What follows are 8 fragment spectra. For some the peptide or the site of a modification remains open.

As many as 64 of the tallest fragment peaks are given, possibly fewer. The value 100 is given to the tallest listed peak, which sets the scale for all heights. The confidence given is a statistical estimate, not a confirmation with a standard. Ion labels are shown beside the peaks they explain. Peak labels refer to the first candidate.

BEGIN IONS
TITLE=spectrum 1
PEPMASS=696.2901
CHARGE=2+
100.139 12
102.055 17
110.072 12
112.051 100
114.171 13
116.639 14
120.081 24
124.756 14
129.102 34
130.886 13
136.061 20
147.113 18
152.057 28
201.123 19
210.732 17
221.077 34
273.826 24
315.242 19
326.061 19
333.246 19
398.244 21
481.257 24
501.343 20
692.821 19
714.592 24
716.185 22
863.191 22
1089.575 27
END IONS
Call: none found

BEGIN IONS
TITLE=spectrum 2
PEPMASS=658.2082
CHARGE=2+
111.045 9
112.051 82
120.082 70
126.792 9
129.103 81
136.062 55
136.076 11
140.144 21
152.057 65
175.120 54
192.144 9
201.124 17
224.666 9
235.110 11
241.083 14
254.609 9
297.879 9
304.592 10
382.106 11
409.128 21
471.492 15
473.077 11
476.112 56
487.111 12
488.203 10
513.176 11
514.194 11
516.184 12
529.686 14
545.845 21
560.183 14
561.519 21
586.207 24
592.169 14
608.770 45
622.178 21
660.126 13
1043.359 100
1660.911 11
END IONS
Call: no confident match

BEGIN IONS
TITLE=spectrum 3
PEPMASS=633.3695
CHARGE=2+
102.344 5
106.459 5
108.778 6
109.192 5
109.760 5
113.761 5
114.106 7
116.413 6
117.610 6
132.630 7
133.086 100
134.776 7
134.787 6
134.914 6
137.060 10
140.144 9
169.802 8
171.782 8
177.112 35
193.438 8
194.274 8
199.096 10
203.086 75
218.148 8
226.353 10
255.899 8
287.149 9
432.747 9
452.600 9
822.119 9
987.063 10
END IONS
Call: no reliable match

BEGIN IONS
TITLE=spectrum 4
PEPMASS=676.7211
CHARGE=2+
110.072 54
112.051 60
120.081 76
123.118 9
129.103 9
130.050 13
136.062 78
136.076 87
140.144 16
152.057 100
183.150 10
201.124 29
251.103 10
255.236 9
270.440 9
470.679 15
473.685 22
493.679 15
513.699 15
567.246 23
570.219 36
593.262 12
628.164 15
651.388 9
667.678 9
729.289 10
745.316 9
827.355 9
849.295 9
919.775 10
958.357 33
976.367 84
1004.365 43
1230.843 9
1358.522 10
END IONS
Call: unknown

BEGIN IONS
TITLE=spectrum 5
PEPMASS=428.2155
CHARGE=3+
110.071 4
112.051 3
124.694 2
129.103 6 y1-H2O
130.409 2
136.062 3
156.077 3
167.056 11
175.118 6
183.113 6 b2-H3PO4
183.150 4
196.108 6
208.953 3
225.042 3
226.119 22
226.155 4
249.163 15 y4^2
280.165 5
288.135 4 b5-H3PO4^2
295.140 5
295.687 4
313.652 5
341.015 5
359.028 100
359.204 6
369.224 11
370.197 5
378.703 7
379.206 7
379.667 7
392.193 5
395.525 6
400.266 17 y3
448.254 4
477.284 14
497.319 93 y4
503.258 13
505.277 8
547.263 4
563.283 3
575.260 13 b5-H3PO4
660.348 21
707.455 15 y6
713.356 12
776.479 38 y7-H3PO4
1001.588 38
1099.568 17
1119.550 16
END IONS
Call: LS(+79.97)KS(+79.97)PLPPRK, probable

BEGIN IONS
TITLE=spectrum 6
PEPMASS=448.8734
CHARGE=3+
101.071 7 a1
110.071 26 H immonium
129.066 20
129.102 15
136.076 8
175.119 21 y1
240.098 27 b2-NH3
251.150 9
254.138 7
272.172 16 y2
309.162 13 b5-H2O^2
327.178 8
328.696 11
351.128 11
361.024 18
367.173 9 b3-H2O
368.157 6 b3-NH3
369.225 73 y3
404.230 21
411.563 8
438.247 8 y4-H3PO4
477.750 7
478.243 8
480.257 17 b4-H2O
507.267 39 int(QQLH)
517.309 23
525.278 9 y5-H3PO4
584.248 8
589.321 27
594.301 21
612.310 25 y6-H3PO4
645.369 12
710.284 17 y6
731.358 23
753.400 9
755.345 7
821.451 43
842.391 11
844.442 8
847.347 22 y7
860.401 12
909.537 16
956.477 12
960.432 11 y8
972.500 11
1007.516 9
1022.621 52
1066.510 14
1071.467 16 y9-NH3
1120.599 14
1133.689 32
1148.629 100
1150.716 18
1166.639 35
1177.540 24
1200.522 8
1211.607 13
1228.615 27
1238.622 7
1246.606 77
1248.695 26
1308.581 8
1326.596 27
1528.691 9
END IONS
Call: QQQLHSSS(+79.97)PPR, probable; or QQQLHSS(+79.97)SPPR, unlikely

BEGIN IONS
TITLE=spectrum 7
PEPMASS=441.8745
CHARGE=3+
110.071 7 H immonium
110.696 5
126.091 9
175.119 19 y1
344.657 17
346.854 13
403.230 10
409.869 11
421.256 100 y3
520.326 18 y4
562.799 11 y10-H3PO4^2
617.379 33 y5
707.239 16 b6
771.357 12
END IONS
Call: TS(+79.97)VHSDPVFVR, possible; or TSVHS(+79.97)DPVFVR, unlikely; or T(+79.97)SVHSDPVFVR, unlikely

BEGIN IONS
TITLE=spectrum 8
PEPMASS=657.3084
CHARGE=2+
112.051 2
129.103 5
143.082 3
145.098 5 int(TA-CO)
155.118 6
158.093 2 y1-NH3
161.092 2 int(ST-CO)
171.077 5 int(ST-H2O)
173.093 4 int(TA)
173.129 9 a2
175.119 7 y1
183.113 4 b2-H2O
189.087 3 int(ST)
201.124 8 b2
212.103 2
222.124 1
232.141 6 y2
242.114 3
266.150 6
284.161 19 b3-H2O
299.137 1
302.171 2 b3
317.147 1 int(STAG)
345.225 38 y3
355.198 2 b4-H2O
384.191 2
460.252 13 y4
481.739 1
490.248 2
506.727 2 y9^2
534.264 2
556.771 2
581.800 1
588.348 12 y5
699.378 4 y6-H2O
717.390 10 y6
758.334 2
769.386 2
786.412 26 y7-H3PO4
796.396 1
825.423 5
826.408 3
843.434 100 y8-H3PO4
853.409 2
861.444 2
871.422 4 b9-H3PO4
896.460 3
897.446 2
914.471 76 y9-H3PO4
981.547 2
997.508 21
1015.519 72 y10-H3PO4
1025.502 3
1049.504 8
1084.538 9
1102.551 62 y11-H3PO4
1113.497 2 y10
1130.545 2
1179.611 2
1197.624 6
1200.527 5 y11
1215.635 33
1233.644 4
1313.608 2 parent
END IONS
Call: LSTAGS(+79.97)EKDLGR, confident

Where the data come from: Sample origin: Exaiptasia diaphana. Phosphoproteomics of the sea anemone Aiptasia comparing aposymbiotic (symbiont-free) and symbiotic anemones. Urea lysis, FASP trypsin/Lys-C digestion, high pH reversed-phase fractionation, TiO2 phosphopeptide enrichment, nanoLC on C18 with Q Exactive HF (DDA) or Orbitrap Fusion Lumos (DIA). Digestion: trypsin. The software merged each recognised isotope cluster into one peak at charge 1.